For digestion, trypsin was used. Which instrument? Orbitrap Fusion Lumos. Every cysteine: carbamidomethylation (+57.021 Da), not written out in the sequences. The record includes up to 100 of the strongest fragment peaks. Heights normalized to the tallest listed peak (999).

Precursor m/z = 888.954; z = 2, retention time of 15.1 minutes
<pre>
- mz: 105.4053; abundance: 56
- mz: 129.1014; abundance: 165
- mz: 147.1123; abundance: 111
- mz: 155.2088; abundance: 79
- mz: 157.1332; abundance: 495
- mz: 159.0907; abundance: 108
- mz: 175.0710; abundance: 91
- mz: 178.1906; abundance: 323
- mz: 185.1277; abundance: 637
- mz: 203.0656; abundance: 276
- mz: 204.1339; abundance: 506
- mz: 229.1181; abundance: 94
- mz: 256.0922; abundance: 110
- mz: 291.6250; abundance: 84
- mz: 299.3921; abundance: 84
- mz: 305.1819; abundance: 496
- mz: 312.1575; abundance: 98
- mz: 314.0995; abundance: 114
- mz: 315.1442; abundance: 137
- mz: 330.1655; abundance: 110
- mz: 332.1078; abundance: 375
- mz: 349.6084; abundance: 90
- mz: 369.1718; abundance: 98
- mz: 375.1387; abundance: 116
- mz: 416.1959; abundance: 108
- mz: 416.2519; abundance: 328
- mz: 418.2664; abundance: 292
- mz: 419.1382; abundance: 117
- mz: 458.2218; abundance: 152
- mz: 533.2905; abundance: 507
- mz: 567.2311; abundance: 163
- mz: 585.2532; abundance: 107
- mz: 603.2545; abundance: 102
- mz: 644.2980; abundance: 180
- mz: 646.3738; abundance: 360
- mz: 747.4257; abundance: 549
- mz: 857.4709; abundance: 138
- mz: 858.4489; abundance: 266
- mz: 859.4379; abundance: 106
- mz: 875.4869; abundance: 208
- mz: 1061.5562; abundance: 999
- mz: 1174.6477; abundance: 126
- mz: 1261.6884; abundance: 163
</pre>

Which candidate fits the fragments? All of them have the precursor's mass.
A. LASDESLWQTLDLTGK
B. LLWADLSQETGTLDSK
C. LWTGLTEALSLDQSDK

A, i.e. LASDESLWQTLDLTGK. Ion matches (b and y): 13 for A, 1 for B and 1 for C.

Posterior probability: 0.99
Annotation: 147.1123 -> y1+ | 204.1339 -> y2+ | 305.1819 -> y3+ | 418.2664 -> y4+ | 533.2905 -> y5+ | 646.3738 -> y6+ | 747.4257 -> y7+ | 875.4869 -> y8+ | 1061.5562 -> y9+ | 1174.6477 -> y10+ | 1261.6884 -> y11+ | 185.1277 -> b2+ | 603.2545 -> b6+ | 129.1014 -> y1-H2O+ | 857.4709 -> y8-H2O+ | 858.4489 -> y8-NH3+ | 369.1718 -> b4-H2O+ | 585.2532 -> b6-H2O+ | 157.1332 -> a2+ | 175.0710 -> internal SD-CO | 203.0656 -> internal SD | 229.1181 -> internal LD | 312.1575 -> internal ESL-H2O | 314.0995 -> internal SDE-H2O | 315.1442 -> internal WQ | 330.1655 -> internal ESL | 332.1078 -> internal SDE | 419.1382 -> internal SDES | 458.2218 -> internal QTLD | 159.0907 -> immonium W